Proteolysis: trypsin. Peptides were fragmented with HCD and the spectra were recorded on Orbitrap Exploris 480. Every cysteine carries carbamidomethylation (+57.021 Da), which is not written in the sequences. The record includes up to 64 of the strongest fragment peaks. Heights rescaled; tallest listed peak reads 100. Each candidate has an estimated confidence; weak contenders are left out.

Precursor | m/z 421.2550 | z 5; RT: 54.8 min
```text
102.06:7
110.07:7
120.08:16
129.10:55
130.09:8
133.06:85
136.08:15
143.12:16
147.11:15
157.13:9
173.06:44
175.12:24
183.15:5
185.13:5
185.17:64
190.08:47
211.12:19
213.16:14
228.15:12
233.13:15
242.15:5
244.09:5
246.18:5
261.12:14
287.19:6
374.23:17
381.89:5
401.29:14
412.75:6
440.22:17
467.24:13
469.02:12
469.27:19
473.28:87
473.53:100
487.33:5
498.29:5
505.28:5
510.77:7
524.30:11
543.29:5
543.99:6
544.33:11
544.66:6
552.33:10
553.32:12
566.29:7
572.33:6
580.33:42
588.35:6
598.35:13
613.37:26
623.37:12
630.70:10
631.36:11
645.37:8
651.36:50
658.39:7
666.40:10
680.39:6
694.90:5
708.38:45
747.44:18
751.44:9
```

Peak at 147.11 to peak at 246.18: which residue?
Measured gap 99.07 versus residue mass 99.07: a match to valine (V).

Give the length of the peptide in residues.
Peptide length = 18 residues.

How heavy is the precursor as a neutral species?
The neutral mass is 2101.239 Da, from (m/z − 1.00728) × 5.

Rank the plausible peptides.
LVPYKIVNKDGKPYIQVK
Match confidence: 0.99
Competing matches: none found

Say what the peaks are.
473.28 b_4+ | 185.17 a_2+ | 129.10 y_1-H2O+ | 747.44 y_6+ | 374.23 y_6++ | 147.11 y_1+ | 136.08 immonium Y | 213.16 b_2+ | 598.35 y_15+++ | 524.30 y_9++ | 630.70 y_16+++ | 751.44 y_13++ | 130.09 y_1-NH3+ | 645.37 y_11++ | 543.99 y_14+++ | 588.35 y_10++ | 694.90 y_12++ | 487.33 y_4+ | 246.18 y_2+

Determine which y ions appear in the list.
y1, y2, y4, y6, y9, y10, y11, y12, y13, y14, y15 and y16.

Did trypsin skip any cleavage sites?
2 skipped, after K5 and K9.

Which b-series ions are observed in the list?
b2 and b4.